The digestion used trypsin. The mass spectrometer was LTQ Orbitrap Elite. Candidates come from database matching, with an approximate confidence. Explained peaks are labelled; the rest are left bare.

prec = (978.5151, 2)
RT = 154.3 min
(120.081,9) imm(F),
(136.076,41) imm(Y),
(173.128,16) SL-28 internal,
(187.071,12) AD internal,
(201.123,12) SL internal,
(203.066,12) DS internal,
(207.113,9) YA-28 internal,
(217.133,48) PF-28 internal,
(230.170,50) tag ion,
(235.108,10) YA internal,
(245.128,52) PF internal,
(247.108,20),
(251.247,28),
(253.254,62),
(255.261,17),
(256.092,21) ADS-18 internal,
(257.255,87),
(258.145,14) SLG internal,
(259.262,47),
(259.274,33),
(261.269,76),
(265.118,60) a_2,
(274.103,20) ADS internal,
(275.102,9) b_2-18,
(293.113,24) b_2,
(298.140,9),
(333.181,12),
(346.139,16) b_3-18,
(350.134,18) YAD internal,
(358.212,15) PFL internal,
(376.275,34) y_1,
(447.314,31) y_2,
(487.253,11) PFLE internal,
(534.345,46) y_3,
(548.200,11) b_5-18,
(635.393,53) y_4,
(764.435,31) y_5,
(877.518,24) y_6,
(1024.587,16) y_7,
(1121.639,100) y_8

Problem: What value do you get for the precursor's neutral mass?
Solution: 1955.016 Da, calculated as (m/z − 1.00728) × 2.

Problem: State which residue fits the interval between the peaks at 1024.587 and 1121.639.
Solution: The peaks are 97.052 apart, matching proline (P) with residue mass 97.053.

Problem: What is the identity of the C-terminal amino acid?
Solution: Lysine (K).

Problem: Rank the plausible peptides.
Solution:
* EYADSLGVPFLETSAK(+229.16) (confidence 0.99)

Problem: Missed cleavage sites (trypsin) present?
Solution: No, none.

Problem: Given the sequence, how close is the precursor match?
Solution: The calculated value is m/z 978.5118, and the resulting error is +3.4 ppm.

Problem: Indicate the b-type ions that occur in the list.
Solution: b2.